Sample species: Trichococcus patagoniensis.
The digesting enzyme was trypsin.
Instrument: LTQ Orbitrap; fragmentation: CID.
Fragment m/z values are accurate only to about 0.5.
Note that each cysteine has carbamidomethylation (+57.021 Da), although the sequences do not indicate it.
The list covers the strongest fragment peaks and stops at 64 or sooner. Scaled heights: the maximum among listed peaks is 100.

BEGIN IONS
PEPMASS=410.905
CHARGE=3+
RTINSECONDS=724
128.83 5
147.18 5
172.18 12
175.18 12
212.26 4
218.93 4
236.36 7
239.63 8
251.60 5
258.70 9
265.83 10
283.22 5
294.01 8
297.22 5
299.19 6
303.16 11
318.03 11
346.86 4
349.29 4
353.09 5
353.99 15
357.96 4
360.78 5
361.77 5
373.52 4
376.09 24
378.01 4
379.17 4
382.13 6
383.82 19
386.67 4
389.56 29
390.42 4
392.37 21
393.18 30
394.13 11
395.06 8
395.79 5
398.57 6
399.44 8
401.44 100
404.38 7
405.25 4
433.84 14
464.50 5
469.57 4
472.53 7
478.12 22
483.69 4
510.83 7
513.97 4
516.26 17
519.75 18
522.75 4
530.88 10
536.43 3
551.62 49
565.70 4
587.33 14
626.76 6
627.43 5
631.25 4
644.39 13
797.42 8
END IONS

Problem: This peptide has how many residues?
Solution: 11 amino acid residues.

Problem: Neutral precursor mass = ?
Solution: Applying (m/z − 1.00728) × 3 yields 1229.693 Da.

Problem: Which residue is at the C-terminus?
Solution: It is arginine (R).

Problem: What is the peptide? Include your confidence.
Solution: KM[+15.9949]ASPLANVKR
Probability: 0.99
Other candidates: n/a

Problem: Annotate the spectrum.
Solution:
y10(2+) 551.62
y9(2+) 478.12
b10-H2O(2+) 519.75
y4 516.26
y5 587.33
b6 644.39
y1 175.18
y2 303.16
y4(2+) 258.70
y7(2+) 399.44
y7 797.42